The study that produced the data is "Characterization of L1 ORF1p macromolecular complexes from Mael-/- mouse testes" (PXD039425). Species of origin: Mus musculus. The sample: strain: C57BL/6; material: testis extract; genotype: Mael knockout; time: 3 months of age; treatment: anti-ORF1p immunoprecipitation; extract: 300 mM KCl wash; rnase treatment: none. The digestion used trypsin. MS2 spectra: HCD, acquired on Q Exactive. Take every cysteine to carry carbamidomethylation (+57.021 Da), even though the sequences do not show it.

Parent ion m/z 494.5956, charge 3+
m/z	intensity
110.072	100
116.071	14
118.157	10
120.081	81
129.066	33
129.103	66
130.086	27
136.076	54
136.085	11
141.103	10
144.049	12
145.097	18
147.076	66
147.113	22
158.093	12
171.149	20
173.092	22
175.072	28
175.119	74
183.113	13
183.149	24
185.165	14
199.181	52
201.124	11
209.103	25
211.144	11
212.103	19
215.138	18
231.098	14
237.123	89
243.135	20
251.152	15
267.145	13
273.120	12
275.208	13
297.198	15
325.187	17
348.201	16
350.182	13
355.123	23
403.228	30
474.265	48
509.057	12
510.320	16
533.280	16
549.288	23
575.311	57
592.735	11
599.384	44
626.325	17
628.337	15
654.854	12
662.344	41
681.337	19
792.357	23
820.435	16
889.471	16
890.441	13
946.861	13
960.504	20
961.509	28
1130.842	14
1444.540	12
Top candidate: SSPLHANISTALDR (prob. 99%)
Formula: C62H104N20O22
Monoisotopic mass: 1480.7634 Da
Mass error: +1.1 ppm
Matched intensity: 36%
Cleavages seen: 9 of 13
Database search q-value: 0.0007
Source protein: Meiosis-specific coiled-coil domain-containing protein MEIOC (Meioc, A2AG06)
Taxon: Mus musculus
Order not fixed by the main ion series: P3-L4, N7-I8, L12-D13
Peak labels:
110.07 → Imm-H
147.08 → a(2)+
158.09 → y(1)-NH3+
175.07 → b(2)+
175.12 → y(1)+
273.12 → y(2)-NH3+
348.20 → PLH internal
403.23 → y(3)+
474.27 → y(4)+
533.28 → PLHAN internal
549.29 → y(10)++
575.31 → y(5)+
662.34 → y(6)+
820.44 → b(8)+
889.47 → y(8)+
890.44 → b(9)-NH3+
960.50 → y(9)+